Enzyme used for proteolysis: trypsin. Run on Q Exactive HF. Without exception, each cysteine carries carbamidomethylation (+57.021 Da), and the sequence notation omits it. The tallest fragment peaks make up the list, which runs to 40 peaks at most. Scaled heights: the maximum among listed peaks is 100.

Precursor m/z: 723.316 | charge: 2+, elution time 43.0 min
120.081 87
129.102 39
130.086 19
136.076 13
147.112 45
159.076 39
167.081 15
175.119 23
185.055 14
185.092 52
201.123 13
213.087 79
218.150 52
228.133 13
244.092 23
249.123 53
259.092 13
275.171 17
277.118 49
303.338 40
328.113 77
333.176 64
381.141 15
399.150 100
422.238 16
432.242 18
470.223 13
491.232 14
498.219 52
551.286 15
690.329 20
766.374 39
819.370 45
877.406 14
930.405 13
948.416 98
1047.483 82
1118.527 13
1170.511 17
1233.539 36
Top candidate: DPDAVEEEEVDAK
Estimated probability: 0.99
Other possibilities: none
Molecular formula: C59H92N14O28
Protein: carbonic anhydrase (CA2, C0IX24)
Residues: 227-239
Peptide ends: one end was not made by the enzyme
Ions assigned: 147.112 y1 | 218.150 y2 | 333.176 y3 | 432.242 y4 | 690.329 y6 | 819.370 y7 | 948.416 y8 | 1047.483 y9 | 1118.527 y10 | 1233.539 y11 | 213.087 b2 | 328.113 b3 | 399.150 b4 | 498.219 b5 | 129.102 y1-H2O | 130.086 y1-NH3 | 201.123 y2-NH3 | 930.405 y8-H2O | 381.141 b4-H2O | 185.092 a2 | 470.223 a5 | 259.092 internal EE